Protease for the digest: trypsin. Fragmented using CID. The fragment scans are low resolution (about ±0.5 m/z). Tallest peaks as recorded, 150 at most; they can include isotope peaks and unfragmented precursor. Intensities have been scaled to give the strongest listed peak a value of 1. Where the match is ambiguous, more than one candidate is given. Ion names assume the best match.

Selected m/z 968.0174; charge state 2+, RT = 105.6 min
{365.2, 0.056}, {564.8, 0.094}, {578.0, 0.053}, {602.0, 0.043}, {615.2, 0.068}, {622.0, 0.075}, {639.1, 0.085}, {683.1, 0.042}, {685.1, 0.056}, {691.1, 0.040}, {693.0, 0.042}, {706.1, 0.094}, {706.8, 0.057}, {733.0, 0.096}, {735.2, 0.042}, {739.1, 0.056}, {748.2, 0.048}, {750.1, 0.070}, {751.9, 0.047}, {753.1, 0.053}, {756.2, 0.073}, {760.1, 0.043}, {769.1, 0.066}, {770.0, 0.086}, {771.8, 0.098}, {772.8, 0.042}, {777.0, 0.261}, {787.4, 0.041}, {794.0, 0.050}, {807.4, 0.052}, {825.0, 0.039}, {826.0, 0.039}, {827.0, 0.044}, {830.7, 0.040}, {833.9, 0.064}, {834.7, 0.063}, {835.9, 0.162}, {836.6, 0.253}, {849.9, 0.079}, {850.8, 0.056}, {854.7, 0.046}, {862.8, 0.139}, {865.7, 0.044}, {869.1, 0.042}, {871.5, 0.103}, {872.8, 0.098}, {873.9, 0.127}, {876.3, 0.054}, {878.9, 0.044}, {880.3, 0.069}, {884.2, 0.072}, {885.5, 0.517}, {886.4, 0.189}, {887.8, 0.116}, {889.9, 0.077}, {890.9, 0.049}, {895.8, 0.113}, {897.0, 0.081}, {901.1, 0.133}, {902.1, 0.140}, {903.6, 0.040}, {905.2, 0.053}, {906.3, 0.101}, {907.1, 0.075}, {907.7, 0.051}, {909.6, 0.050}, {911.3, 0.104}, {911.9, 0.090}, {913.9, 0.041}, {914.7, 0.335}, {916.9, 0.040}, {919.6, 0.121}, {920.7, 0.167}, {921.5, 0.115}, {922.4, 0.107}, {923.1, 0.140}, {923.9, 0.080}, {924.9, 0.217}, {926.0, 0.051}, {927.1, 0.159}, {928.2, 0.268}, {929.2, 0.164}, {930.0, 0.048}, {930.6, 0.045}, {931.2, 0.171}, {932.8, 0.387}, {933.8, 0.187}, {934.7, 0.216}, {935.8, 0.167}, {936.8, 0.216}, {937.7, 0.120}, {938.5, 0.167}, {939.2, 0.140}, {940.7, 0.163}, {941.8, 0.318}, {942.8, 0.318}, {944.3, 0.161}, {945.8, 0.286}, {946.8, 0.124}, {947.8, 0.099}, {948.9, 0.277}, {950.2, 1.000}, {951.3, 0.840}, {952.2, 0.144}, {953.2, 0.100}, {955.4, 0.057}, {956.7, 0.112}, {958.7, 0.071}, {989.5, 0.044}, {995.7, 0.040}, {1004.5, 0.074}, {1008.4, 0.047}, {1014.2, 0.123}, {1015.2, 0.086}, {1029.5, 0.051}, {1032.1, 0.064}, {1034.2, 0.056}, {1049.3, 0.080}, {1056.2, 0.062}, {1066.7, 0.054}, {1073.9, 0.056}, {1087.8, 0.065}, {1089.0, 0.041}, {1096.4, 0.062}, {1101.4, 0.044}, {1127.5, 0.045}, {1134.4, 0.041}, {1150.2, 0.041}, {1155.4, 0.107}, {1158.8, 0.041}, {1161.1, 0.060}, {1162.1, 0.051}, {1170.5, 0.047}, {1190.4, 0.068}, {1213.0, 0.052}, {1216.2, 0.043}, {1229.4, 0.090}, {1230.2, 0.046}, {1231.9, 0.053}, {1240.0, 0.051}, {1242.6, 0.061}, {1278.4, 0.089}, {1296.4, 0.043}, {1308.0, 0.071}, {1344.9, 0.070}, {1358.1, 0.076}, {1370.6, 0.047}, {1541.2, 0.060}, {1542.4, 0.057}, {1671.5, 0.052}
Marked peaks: {"639.1": "b7"}
Candidate sequences:
1. GILAGNIFDLGSAQLAEVF: 25%
Measured neutral mass: 1934.020 Da